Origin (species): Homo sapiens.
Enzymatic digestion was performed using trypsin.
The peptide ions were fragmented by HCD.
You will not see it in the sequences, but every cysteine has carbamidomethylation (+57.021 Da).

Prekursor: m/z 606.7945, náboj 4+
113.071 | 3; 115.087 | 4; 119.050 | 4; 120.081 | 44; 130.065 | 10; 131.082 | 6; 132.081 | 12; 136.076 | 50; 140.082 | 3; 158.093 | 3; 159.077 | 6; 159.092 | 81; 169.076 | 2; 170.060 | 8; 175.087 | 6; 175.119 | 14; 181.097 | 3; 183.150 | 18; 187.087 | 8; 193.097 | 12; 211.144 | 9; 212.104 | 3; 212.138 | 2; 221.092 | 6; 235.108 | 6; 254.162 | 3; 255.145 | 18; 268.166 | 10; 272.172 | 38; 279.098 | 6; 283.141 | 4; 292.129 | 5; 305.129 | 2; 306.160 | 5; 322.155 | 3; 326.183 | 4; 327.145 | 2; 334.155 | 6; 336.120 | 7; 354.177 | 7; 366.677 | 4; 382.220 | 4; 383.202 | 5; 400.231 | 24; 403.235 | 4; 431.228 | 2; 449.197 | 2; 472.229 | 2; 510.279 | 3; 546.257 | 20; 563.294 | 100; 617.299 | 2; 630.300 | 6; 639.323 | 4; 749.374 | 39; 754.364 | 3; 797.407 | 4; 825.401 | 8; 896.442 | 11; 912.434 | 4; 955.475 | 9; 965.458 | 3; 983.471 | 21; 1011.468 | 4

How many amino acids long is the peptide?
21 residues long.

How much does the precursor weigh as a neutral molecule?
2423.149 Da, from (m/z − 1.00728) × 4.

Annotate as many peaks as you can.
120.081	Imm-F
131.082	a2
136.076	Imm-Y
158.093	y1-NH3
159.077	b2
159.092	Imm-W
175.119	y1
183.150	int. PL-CO
193.097	int. GY-CO
211.144	int. PL
212.104	int. PGG
221.092	int. GY
254.162	y2-H2O
255.145	y2-NH3
268.166	int. PLG
272.172	y2
279.098	int. YD
283.141	int. PGGA
292.129	int. YQ
306.160	int. FW-CO
327.145	b3-H2O
334.155	int. FW
336.120	int. GYD
354.177	int. PGGAA
366.677	y5-NH3++
382.220	y3-H2O
383.202	y3-NH3
400.231	y3
431.228	int. PLGY
472.229	int. WER
546.257	int. PLGYD
563.294	y4
617.299	b13-NH3++
630.300	b5
749.374	y5
896.442	y6
912.434	b9
955.475	a10
965.458	b10-H2O
983.471	b10
1011.468	y7

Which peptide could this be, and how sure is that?
1) GTWERPGGAAPLGYDFWYQPR 0.99

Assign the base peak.
What appears at m/z 563.294 is y4, namely the last 4 residues (YQPR), charge 1+.

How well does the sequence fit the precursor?
m/z (calc) = 606.7935; error = +1.7 ppm.

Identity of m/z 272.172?
m/z 272.172 is assigned as y2, that is, the last 2 residues (PR), charge 1+.